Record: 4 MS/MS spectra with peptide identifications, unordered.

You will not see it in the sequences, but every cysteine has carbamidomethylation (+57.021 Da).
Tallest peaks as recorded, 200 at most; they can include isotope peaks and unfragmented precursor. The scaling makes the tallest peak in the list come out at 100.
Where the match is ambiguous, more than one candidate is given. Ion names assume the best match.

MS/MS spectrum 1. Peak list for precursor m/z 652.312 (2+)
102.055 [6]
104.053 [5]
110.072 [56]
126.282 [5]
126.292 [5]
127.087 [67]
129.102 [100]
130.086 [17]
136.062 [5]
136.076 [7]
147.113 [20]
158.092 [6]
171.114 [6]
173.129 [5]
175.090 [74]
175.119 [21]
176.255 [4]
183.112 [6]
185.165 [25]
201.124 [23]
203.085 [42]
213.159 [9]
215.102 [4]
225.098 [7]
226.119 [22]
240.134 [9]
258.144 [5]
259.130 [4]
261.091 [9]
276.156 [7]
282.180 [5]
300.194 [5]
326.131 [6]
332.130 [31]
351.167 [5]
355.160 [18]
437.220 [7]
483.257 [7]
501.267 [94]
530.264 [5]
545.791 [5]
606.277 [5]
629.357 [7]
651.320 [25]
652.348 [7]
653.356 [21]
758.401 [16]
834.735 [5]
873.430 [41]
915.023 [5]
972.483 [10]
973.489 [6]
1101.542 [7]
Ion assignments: 147.113 (y1); 276.156 (y2); 501.267 (y4); 629.357 (y5); 758.401 (y6); 873.430 (y7); 437.220 (y7^2); 1101.542 (y9); 203.085 (b2); 332.130 (b3); 129.102 (y1-18); 130.086 (y1-17); 258.144 (y2-18); 259.130 (y2-17); 483.257 (y4-18); 175.090 (a2); 215.102 (int. VD); 226.119 (int. PQ); 261.091 (int. ME); 355.160 (int. PQE); 102.055 (Imm-E); 104.053 (Imm-M)
Best match: AMEVDEKPQEK (99%)
Molecular formula: C54H90N14O21S
Taxon: Neurospora crassa
Observed mass: 1302.609 Da

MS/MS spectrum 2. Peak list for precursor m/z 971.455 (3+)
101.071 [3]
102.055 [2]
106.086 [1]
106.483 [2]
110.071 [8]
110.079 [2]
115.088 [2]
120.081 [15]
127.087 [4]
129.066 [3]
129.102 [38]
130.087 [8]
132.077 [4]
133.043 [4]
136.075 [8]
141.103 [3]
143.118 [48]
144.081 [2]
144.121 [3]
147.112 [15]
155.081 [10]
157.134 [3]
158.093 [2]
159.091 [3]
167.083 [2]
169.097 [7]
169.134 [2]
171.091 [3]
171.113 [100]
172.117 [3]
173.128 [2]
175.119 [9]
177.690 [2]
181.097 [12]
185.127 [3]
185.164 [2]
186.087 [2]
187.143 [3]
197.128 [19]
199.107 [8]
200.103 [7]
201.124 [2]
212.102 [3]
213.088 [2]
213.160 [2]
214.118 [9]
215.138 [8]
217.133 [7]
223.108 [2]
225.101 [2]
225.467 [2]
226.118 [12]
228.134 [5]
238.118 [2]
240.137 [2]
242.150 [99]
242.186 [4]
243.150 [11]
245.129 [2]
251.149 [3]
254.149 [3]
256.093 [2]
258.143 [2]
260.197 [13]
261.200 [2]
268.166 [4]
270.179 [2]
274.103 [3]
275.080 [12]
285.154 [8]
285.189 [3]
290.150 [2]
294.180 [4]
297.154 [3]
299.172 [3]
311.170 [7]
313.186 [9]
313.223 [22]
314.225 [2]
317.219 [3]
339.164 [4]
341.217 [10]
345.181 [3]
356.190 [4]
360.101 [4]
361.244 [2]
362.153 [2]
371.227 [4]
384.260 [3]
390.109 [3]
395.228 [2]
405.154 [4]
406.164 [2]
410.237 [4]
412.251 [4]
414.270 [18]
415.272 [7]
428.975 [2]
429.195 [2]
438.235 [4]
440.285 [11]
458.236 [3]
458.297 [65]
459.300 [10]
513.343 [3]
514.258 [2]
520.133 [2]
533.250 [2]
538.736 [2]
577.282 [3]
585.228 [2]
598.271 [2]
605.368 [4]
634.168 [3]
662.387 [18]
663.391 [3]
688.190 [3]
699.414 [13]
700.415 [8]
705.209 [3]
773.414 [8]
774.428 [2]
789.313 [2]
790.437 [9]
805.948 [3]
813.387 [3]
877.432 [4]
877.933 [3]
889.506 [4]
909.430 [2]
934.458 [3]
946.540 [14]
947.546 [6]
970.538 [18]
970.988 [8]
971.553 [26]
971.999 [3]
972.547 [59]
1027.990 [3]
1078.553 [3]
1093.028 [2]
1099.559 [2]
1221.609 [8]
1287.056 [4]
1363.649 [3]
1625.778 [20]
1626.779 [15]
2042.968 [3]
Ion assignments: 147.112 (y1); 260.197 (y2); 361.244 (y3); 458.297 (y4); 605.368 (y5); 662.387 (y6); 790.437 (y7); 889.506 (y8); 946.540 (y9); 1221.609 (y12); 1625.778 (y15); 813.387 (y15^2); 877.432 (y16^2); 934.458 (y17^2); 171.113 (b2); 242.150 (b3); 341.217 (b4); 129.102 (y1-18); 130.087 (y1-17); 242.186 (y2-18); 440.285 (y4-18); 294.180 (y5-18^2); 773.414 (y7-17); 1363.649 (y13-18); 438.235 (b5-17); 598.271 (b6-17); 143.118 (a2); 313.223 (a4); 158.093 (int. AN-28); 181.097 (int. PT-18); 186.087 (int. AN); 187.143 (int. TL-28); 197.128 (int. TL-18); 199.107 (int. PT); 214.118 (int. VN); 215.138 (int. TL); 217.133 (int. PF-28); 228.134 (int. VQ); 245.129 (int. PF); 275.080 (int. NC); 285.154 (int. AVN); 356.190 (int. AAVN); 360.101 (int. DED); 390.109 (int. NCD); 520.133 (int. CDED); 533.250 (int. KPFC); 101.071 (Imm-Q); 102.055 (Imm-E); 120.081 (Imm-F); 133.043 (Imm-C(cam)); 144.121 (a2 13C); 172.117 (b2 13C); 261.200 (y2 13C); 314.225 (a4 13C); 459.300 (y4 13C); 663.391 (y6 13C); 877.933 (y16^2 13C); 947.546 (y9 13C); 1626.779 (y15 13C)
Best match: VAAVNCDEDANKPFCGSMGVQGFPTLK (99%)
Molecular formula: C124H194N34O41S3
Taxon: Neurospora crassa
Observed mass: 2911.343 Da

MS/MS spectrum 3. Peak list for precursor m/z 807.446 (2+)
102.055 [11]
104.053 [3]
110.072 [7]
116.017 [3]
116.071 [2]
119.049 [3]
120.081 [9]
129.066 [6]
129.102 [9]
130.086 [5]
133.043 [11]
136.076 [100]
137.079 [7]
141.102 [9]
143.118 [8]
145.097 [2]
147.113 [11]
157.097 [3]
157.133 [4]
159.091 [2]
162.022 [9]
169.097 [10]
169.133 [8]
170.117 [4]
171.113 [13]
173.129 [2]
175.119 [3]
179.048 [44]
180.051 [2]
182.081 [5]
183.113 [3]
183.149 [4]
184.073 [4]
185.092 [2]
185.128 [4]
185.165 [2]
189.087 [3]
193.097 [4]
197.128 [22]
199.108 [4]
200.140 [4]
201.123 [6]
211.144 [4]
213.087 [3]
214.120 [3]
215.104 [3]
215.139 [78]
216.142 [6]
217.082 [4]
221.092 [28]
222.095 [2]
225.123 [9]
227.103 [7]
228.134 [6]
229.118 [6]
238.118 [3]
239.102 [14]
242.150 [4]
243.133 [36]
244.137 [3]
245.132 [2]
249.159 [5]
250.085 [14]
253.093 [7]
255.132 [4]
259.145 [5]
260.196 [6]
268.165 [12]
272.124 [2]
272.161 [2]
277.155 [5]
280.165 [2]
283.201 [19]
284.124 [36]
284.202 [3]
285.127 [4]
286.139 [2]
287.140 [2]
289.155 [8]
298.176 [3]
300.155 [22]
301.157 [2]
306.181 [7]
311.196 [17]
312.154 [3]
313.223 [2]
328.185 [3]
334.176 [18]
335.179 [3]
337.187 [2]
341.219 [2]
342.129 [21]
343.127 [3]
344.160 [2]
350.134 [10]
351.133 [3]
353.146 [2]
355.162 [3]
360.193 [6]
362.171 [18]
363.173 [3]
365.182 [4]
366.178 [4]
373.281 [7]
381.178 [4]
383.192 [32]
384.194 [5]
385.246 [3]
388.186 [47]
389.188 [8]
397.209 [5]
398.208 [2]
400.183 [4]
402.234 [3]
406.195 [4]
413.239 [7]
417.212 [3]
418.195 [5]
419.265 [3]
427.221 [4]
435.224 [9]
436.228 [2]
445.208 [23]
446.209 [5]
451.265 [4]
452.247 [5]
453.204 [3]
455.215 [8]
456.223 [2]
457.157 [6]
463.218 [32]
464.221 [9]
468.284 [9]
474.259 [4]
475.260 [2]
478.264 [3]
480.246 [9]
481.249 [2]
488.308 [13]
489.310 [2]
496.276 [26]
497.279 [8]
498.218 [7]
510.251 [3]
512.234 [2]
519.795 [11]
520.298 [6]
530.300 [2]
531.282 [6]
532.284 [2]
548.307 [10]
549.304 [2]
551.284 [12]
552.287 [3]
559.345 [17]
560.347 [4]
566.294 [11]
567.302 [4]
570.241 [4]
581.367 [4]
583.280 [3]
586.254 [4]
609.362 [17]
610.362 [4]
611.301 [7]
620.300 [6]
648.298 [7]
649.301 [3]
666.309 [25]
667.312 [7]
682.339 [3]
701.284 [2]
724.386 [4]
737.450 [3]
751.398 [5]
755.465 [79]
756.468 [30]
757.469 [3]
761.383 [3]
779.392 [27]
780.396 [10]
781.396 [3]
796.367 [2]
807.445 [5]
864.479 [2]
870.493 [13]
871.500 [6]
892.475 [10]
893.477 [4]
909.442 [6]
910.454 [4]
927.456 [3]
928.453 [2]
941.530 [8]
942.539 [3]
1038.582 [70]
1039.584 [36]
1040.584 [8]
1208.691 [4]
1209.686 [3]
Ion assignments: 147.113 (y1); 260.196 (y2); 373.281 (y3); 488.308 (y4); 559.345 (y5); 755.465 (y7); 870.493 (y8); 941.530 (y9); 1038.582 (y10); 519.795 (y10^2); 1208.691 (y12); 243.133 (b2); 406.195 (b3); 463.218 (b4); 129.102 (y1-18); 130.086 (y1-17); 737.450 (y7-18); 225.123 (b2-18); 388.186 (b3-18); 445.208 (b4-18); 102.055 (a1); 215.139 (a2); 435.224 (a4); 807.445 (precursor^2); 141.102 (int. PA-28); 143.118 (int. GL-28); 169.097 (int. PA); 169.133 (int. PV-28); 171.113 (int. GL); 183.149 (int. LP-28); 185.092 (int. DP-28); 193.097 (int. YG-28); 197.128 (int. PV); 201.123 (int. DL-28); 211.144 (int. LP); 213.087 (int. DP); 221.092 (int. YG); 229.118 (int. DL); 249.159 (int. IY-28); 268.165 (int. GLP); 277.155 (int. IY); 284.124 (int. PAD); 286.139 (int. VAD); 300.155 (int. ADL); 312.154 (int. DPV); 334.176 (int. IYG); 381.178 (int. PADP); 383.192 (int. ADPV); 397.209 (int. LPAD); 413.239 (int. ADLI); 480.246 (int. PADPV); 496.276 (int. PVADL); 551.284 (int. PADPVA); 609.362 (int. PVADLI); 136.076 (Imm-Y); 137.079 (Imm-Y 13C); 216.142 (a2 13C); 222.095 (int. YG 13C); 244.137 (b2 13C); 285.127 (int. PAD 13C); 301.157 (int. ADL 13C); 335.179 (int. IYG 13C); 384.194 (int. ADPV 13C); 389.188 (b3-18 13C); 436.228 (a4 13C); 446.209 (b4-18 13C); 464.221 (b4 13C); 481.249 (int. PADPV 13C); 489.310 (y4 13C); 497.279 (int. PVADL 13C); 520.298 (y10^2 13C); 552.287 (int. PADPVA 13C); 560.347 (y5 13C); 610.362 (int. PVADLI 13C); 756.468 (y7 13C); 757.469 (y7 13C2); 871.500 (y8 13C); 942.539 (y9 13C); 1039.584 (y10 13C); 1040.584 (y10 13C2); 1209.686 (y12 13C)
Best match: EIYGLPADPVADLIK (99%)
Molecular formula: C75H120N16O23
Taxon: Neurospora crassa
Observed mass: 1612.877 Da

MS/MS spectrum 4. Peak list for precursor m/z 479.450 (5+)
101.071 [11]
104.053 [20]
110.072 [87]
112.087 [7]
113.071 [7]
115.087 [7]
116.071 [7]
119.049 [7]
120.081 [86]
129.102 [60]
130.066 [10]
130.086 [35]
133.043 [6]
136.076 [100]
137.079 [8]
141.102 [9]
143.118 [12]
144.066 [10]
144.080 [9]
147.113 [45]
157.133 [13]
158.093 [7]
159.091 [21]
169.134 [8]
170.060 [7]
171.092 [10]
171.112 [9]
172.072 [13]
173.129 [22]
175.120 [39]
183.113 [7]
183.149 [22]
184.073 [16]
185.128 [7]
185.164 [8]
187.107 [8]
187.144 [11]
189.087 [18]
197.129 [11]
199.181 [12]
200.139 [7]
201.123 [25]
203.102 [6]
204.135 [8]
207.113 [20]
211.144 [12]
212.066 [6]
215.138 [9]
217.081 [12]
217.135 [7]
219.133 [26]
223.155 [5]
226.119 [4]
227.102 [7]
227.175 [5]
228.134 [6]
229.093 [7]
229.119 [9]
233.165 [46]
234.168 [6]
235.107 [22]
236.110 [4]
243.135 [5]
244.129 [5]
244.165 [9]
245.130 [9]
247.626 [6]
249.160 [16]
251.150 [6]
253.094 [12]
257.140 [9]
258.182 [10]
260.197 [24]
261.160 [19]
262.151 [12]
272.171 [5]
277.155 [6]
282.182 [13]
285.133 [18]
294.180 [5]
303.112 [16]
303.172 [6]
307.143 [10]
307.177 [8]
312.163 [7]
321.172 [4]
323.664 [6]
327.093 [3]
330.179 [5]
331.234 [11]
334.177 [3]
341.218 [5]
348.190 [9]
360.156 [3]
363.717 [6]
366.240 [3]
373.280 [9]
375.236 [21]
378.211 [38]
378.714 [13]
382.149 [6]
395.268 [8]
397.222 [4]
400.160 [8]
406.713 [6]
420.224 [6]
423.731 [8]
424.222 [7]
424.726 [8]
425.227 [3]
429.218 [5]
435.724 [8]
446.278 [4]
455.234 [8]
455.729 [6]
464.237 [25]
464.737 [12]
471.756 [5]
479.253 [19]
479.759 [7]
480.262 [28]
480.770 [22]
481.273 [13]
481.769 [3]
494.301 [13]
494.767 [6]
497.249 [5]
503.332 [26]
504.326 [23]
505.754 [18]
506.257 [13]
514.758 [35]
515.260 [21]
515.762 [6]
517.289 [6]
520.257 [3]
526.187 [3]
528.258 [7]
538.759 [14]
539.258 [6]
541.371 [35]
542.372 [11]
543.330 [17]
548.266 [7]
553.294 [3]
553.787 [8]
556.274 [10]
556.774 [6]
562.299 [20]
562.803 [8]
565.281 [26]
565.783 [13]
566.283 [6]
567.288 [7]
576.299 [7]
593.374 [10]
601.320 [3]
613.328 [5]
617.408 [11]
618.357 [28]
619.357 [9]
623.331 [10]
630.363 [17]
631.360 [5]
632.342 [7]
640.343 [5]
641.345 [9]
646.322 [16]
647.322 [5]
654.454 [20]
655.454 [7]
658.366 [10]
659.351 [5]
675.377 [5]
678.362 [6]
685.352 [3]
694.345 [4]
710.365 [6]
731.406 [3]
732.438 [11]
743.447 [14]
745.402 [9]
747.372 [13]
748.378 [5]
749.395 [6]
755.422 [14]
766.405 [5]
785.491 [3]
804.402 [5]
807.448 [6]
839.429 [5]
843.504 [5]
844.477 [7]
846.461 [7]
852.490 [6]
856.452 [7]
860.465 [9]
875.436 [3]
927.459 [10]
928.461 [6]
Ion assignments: 175.120 (y1); 262.151 (y2); 375.236 (y3); 503.332 (y4); 618.357 (y5); 755.422 (y6); 378.211 (y6^2); 435.724 (y7^2); 927.459 (y8); 464.237 (y8^2); 514.758 (y9^2); 565.281 (y10^2); 285.133 (b2); 400.160 (b3); 528.258 (b4); 641.345 (b5); 321.172 (b5^2); 875.436 (b7); 494.767 (b8^2); 330.179 (b8^3); 576.299 (b9^2); 158.093 (y1-17); 601.320 (y5-17); 455.234 (y8-18^2); 455.729 (y8-17^2); 505.754 (y9-18^2); 556.274 (y10-18^2); 694.345 (y12-18^2); 382.149 (b3-18); 623.331 (b5-18); 312.163 (b5-18^2); 710.365 (b6-18); 429.218 (b7-18^2); 567.288 (b9-18^2); 257.140 (a2); 348.190 (int. LSF); 424.222 (int. FLY); 479.253 (int. YLTT); 110.072 (Imm-H); 112.087 (Imm-R-17); 120.081 (Imm-F); 136.076 (Imm-Y); 137.079 (Imm-Y 13C); 378.714 (y6^2 13C); 425.227 (int. FLY 13C); 464.737 (y8^2 13C); 506.257 (y9-18^2 13C); 515.260 (y9^2 13C); 515.762 (y9^2 13C2); 556.774 (y10-18^2 13C); 565.783 (y10^2 13C); 566.283 (y10^2 13C2); 619.357 (y5 13C); 928.461 (y8 13C)
Best match: HFDKLSFLYLTTGDHDKLSR (99%)
Molecular formula: C109H165N29O32
Taxon: Neurospora crassa
Observed mass: 2392.214 Da

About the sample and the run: This one is from Neurospora crassa. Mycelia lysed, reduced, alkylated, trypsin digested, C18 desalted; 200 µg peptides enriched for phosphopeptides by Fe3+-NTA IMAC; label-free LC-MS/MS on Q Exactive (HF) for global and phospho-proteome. Conditions of this sample: strain: FGSC 2489; genotype: wild type; medium: Vogel's salts, pre-grown on 2% sucrose; treatment: glucomannodextrins; dose: 2 mM; time: 2 minute. Digestion enzyme: trypsin.